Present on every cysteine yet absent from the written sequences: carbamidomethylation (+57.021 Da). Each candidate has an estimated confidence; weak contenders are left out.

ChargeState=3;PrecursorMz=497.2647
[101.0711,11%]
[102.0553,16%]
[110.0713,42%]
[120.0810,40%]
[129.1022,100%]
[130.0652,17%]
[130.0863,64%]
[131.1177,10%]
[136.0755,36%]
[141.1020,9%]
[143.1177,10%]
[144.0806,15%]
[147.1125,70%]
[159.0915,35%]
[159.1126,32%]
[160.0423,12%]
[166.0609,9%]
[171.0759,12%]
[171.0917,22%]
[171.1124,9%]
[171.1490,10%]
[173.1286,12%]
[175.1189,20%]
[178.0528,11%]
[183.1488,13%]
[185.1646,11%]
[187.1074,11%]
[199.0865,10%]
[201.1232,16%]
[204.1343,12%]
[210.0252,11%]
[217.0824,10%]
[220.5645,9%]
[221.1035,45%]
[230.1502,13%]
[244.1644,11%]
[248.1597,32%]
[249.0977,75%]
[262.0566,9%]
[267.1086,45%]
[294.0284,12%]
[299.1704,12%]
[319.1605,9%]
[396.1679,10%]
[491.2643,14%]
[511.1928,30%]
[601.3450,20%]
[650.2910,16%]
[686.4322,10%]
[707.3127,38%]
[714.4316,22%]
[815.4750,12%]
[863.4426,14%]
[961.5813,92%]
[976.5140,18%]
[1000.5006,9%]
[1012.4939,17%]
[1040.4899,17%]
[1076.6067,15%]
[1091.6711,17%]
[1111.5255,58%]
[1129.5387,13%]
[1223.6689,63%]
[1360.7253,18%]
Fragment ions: 147.11 is y1, 248.16 is y2, 961.58 is y8, 1076.61 is y9, 1223.67 is y10, 1360.73 is y11, 267.11 is b2, 1129.54 is b9, 129.10 is y1-H2O, 130.09 is y1-NH3, 230.15 is y2-H2O, 249.10 is b2-H2O, 396.17 is b3-H2O, 511.19 is b4-H2O, 1040.49 is b8-H2O, 1111.53 is b9-H2O, 102.06 is a1, 491.26 is parent-H2O^3, 110.07 is imm. H, 120.08 is imm. F, 136.08 is imm. Y
Best hit: EHFDLRPYAITK
Match confidence: 0.99
Modifications: none
Formula: C69H104N18O19
Matched intensity: 57%
Bond coverage: 7 of 11
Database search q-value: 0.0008
Observed mass: 1488.772 Da
Residues the ladder does not order: L5-A9

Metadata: Cleaved with trypsin. Note that fragments of known charge are reported as if singly charged.